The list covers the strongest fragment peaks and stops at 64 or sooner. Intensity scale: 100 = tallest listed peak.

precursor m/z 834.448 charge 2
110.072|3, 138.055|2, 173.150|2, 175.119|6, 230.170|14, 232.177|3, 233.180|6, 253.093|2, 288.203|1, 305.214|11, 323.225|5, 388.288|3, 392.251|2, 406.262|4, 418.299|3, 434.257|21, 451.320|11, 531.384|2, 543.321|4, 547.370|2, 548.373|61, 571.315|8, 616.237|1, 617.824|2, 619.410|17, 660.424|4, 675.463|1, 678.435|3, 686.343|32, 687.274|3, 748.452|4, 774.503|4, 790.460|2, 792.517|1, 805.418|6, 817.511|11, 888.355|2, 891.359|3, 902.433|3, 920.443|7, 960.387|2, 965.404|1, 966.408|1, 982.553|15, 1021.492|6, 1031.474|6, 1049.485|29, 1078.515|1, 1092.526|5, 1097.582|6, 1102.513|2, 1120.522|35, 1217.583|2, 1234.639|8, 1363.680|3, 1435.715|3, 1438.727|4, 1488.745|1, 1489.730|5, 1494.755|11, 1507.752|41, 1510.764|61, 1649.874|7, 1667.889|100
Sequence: (+304.21)-EHDFSEAPK(+304.21)
Match confidence: 99%
Other candidates: nothing close
PTMs: a TMTpro tag on the N-terminus and a TMTpro tag on K9
Chemical formula: C62[13C]14H116N14[15N]4O23
Protein: Myosin-binding protein C, cardiac-type (LOC103059827, A0A9F2QZM3)
Location: 486-494
Taxon: Python bivittatus
Neutral mass: 1666.881 Da
Stretches of unproven order: F4-S5
Explained peaks:
m/z 451.320: y_1
m/z 548.373: y_2
m/z 619.410: y_3
m/z 748.452: y_4
m/z 982.553: y_6
m/z 1097.582: y_7
m/z 1234.639: y_8
m/z 617.824: y_8^2+
m/z 434.257: b_1
m/z 571.315: b_2
m/z 686.343: b_3
m/z 920.443: b_5
m/z 1049.485: b_6
m/z 1120.522: b_7
m/z 1217.583: b_8
m/z 902.433: b_5-H2O
m/z 1031.474: b_6-H2O
m/z 1102.513: b_7-H2O
m/z 406.262: a_1
m/z 543.321: a_2
m/z 1021.492: a_6
m/z 1092.526: a_7
m/z 1667.889: p
m/z 253.093: int. HD
m/z 110.072: imm. H
m/z 305.214: intact tag

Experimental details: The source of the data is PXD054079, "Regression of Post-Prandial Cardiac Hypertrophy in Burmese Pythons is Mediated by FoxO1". Organism: Python bivittatus. Sample details: material: heart ventricle tissue; mixed: pooled feeding timepoints (TMT multiplex). Peptides were generated by digestion with trypsin. Instrument of acquisition: Q Exactive HF-X. Processing: isotope clusters collapsed and converted to charge 1; other peaks left as measured.